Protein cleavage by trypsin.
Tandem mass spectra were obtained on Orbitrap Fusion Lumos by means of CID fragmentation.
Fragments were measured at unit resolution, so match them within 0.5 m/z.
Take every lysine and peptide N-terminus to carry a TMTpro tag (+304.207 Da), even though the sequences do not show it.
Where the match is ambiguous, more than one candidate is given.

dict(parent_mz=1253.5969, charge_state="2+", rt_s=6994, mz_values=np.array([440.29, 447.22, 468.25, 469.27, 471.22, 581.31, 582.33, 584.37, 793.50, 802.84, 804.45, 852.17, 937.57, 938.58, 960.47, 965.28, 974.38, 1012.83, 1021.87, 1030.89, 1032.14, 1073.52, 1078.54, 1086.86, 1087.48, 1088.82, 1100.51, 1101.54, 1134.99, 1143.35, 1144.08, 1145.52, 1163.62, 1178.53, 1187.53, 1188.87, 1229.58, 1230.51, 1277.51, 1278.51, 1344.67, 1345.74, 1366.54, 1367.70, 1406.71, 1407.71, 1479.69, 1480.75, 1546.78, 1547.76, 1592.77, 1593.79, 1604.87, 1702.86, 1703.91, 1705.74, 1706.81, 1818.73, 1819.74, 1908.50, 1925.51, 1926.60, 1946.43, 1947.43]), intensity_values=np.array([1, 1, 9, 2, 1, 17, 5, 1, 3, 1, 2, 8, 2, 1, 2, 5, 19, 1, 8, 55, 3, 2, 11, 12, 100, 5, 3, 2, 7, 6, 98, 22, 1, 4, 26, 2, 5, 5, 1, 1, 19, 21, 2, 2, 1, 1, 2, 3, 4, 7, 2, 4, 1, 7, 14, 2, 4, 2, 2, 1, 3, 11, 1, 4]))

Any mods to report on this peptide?
Yes, oxidation on W10.

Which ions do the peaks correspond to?
| m/z | ion |
|---|---|
| 440.29 | a(1) |
| 447.22 | y(4) |
| 468.25 | b(1) |
| 469.27 | b(1) M+1 |
| 581.31 | b(2) |
| 582.33 | b(2) M+1 |
| 793.50 | b(4) |
| 804.45 | y(7) |
| 937.57 | b(6) |
| 938.58 | b(6) M+1 |
| 960.47 | y(9) |
| 1100.51 | b(7) |
| 1101.54 | b(7) M+1 |
| 1229.58 | b(8) |
| 1230.51 | b(8) M+1 |
| 1344.67 | b(9) |
| 1546.78 | b(10) |
| 1702.86 | b(12) |

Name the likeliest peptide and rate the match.
YLPDGSYEDW[Oxidation]GVDELIISD (strong)

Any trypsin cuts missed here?
The peptide contains none.

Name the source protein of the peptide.
DNA-directed RNA polymerases I, II, and III subunit RPABC2 (Polr2f, P61219), residues 109 to 127.